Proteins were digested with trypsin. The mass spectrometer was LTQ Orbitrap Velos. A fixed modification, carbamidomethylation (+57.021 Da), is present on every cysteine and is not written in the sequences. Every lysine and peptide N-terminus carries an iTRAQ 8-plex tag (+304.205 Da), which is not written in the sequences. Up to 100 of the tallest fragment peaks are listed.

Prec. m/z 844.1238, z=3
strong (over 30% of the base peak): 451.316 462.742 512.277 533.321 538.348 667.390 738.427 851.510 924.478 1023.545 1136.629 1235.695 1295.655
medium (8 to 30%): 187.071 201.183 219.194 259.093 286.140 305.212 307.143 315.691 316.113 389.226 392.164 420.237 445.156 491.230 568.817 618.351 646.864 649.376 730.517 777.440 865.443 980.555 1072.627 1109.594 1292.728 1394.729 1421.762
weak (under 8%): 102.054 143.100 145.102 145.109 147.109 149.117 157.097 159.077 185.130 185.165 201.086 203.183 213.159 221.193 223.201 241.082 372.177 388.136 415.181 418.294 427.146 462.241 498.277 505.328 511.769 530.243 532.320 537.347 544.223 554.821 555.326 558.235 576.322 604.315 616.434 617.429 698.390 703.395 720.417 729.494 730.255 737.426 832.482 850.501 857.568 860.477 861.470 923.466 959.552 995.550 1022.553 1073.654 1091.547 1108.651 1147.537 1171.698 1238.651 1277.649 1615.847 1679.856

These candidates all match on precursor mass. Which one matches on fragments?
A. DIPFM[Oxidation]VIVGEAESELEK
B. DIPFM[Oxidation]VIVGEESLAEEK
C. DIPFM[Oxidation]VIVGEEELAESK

DIPFM[Oxidation]VIVGEEELAESK, listed as C. For the b and y ions, the match counts are 14 for A, 15 for B and 19 for C.

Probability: 0.99
Peaks accounted for:
mz,ion
102.054,imm E
157.097,int VG
159.077,int GE-CO
185.165,int VI-CO
187.071,int GE
201.086,int AE
213.159,int VI
241.082,int EE-H2O
259.093,int EE
286.140,int VGE
305.212,intact tag
316.113,int GEE
372.177,int EEL
388.136,int EEE
392.164,int PFM[Oxidation]
415.181,int VGEE
420.237,b1
445.156,int GEEE
451.316,y1
491.230,int PFM[Oxidation]V
505.328,a2
533.321,b2
538.348,y2
604.315,int PFM[Oxidation]VI
649.376,y3-H2O
667.390,y3
720.417,y4-H2O
738.427,y4
777.440,b4
851.510,y5
860.477,b5-CH4SO
924.478,b5
959.552,b6-CH4SO
980.555,y6
995.550,a6
1023.545,b6
1072.627,b7-CH4SO
1109.594,y7
1136.629,b7
1171.698,b8-CH4SO
1235.695,b8
1277.649,y9-H2O
1292.728,b9
1295.655,y9
1394.729,y10
1421.762,b10
1615.847,b12-CH4SO
1679.856,b12